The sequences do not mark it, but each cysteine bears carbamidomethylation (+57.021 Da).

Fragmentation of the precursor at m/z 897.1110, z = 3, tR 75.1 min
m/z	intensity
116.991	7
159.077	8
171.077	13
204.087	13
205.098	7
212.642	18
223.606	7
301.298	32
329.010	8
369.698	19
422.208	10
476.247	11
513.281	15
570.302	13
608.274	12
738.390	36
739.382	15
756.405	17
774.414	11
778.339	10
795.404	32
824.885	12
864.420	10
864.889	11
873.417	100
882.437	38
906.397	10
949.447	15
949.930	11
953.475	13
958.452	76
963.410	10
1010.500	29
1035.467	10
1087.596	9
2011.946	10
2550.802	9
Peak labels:
  159.077 TG internal
  171.077 P[Oxidation]G internal
  205.098 b_2
  369.698 y_8++
  476.247 b_5
  513.281 y_5
  570.302 y_6
  738.390 y_8
  756.405 b_8-H2O
  774.414 b_8
  795.404 y_9
  824.885 y_19++
  864.420 y_10-H2O
  864.889 y_20-NH3++
  873.417 y_20++
  882.437 y_10
  949.447 y_22-H2O++
  949.930 y_22-NH3++
  953.475 y_11
  958.452 y_22++
  1010.500 y_12
  2011.946 y_23-NH3
Ranking: {"GFTGLQGLP[Oxidation]GPPGPSGDQGASGPAGPSGPR": 0.40}
Observed mass: 2688.311 Da

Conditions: In terms of species, the sample is from Homo sapiens. Recorded for this sample: material: articular cartilage; clinical group: normal (Collins grade 0-1); treatment: no treatment; time: 21 days culture; medium: low-glucose phenol red-free DMEM. Cleaved with trypsin. Fragmentation: HCD; instrument: Q Exactive HF-X.